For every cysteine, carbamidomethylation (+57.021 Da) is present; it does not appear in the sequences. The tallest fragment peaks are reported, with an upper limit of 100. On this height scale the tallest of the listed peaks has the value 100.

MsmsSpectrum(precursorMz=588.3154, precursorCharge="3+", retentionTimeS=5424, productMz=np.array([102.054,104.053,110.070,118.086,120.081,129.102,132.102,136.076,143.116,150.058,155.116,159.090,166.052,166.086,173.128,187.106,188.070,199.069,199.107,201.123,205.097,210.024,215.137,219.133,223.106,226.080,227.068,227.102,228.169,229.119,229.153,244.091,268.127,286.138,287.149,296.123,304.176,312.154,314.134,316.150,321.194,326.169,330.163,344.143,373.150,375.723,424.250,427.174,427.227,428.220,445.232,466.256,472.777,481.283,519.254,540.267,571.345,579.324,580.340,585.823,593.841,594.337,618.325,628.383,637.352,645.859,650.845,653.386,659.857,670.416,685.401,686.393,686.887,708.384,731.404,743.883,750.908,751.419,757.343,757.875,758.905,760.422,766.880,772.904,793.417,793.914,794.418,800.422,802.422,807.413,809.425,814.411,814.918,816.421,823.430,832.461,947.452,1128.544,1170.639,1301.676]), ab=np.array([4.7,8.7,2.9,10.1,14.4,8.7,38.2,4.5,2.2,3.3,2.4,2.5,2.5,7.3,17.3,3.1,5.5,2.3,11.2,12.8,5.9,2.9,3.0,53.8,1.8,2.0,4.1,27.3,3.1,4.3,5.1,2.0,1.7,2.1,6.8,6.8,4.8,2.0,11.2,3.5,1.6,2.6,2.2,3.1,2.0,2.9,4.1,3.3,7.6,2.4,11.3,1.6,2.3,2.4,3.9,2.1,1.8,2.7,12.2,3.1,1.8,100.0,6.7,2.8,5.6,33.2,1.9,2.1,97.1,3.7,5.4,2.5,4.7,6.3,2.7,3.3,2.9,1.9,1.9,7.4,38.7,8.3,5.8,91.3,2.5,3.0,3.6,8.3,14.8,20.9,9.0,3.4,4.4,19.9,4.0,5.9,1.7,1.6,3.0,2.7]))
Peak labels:
* 132.102 = y1+
* 219.133 = y2+
* 445.232 = y4+
* 304.176 = b2+
* 670.416 = b5+
* 594.337 = b10++
* 659.857 = b11++
* 708.384 = b12++
* 772.904 = b13++
* 816.421 = b14++
* 201.123 = y2-H2O+
* 330.163 = y3-H2O+
* 287.149 = b2-NH3+
* 653.386 = b5-NH3+
* 375.723 = b6-NH3++
* 424.250 = b7-NH3++
* 472.777 = b8-NH3++
* 1170.639 = b10-NH3+
* 585.823 = b10-NH3++
* 1301.676 = b11-NH3+
* 650.845 = b11-H2O++
* 807.413 = b14-H2O++
* 199.107 = int(PE-CO)
* 227.102 = int(PE)
* 296.123 = int(PES-H2O)
* 314.134 = int(PES)
* 102.054 = E immonium
* 104.053 = M immonium
* 120.081 = F immonium
Proposed peptide: FRLPRPPPPEMPESL
Posterior probability: 99%
Not ruled out: n/a
Chemical formula: C81H127N21O21S
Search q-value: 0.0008
Protein: Solute carrier family 25 member 3 (SLC25A3, Q00325)
Position in protein: 340-354
Organism: Homo sapiens
Observed mass: 1761.924 Da
Order not fixed by the main ion series: F1-R2, L3-R5, P6-E10

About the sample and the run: The material is from Homo sapiens. Sample conditions: material: prefrontal cortex, sarkosyl-insoluble filament extract; clinical group: FTLD-TDP type C; extract: sarkosyl-insoluble, chymotrypsin digest; fraction: 1. The peptides come from proteins digested with chymotrypsin. MS2 spectra: HCD, acquired on Q Exactive Plus.